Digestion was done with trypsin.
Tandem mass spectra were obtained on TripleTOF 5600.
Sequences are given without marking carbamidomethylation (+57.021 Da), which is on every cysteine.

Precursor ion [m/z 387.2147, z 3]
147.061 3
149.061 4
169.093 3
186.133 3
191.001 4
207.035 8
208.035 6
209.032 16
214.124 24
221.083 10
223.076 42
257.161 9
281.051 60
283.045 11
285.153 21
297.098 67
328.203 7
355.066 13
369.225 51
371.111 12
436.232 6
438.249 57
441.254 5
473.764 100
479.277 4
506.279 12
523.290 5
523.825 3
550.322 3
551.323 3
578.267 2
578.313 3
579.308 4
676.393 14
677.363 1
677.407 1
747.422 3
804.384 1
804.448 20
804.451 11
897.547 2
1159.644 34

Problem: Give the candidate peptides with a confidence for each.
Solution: GGVAAGAGLHPPR - firm, 99%

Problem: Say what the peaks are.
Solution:
- 473.764: y10++
- 438.249: y9++
- 369.225: y3+
- 285.153: b4+
- 804.448: y8+
- 676.393: y6+
- 506.279: y4+
- 257.161: a4+
- 523.290: y11++
- 747.422: y7+

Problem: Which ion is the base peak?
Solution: The ion y10++ accounts for m/z 473.764: the last 10 residues (AAGAGLHPPR), charge 2+.

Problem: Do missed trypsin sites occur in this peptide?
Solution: Missed sites: 0.

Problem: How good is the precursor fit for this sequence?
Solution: We calculate m/z 387.2159, so the error is -3.0 ppm.

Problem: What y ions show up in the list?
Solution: y3, y4, y6, y7, y8, y9, y10 and y11.